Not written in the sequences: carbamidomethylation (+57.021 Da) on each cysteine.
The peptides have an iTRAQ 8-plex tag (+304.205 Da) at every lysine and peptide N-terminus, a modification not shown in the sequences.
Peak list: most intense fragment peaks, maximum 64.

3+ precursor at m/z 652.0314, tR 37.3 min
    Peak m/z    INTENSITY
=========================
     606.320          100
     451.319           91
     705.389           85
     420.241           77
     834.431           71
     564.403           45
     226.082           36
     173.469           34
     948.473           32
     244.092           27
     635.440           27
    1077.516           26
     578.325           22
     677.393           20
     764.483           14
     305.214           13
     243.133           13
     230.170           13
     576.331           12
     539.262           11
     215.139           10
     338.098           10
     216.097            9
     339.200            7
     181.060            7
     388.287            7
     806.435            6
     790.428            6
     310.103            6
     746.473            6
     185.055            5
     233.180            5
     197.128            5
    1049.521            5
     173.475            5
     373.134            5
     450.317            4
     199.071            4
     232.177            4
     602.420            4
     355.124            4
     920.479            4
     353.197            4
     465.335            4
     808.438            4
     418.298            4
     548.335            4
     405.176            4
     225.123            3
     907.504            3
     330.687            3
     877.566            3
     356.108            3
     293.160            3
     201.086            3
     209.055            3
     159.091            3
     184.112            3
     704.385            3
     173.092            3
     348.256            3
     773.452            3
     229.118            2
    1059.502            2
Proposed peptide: DWVENELEALK
Certainty: near certain, 99%
Mods: only the fixed ones | Precursor mass error: +2.8 ppm | Share of listed intensity explained: 79% | Cleavages seen: 10 of 10 | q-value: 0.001 | Taxon: Saccharomyces cerevisiae | Measured neutral mass: 1953.072 Da | Order taken from the database: none
Annotated peaks:
606.320 → b2
451.319 → y1
705.389 → b3
420.241 → b1
834.431 → b4
564.403 → y2
226.082 → internal EN-18
948.473 → b5
244.092 → internal EN
635.440 → y3
1077.516 → b6
578.325 → a2
677.393 → a3
764.483 → y4
305.214 → whole tag
243.133 → internal EL
215.139 → internal EL-28
216.097 → internal EN-28
806.435 → a4
746.473 → y4-18
1049.521 → a6
373.134 → internal ENE
355.124 → internal ENE-18
920.479 → a5
225.123 → internal EL-18
877.566 → y5
201.086 → internal EA
159.091 → immonium W
173.092 → internal EA-28
229.118 → internal VE
1059.502 → b6-18

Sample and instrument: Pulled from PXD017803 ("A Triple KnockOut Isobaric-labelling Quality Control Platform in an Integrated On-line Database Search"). The sample derives from Saccharomyces cerevisiae. The protease used was trypsin. Precursors were fragmented using HCD.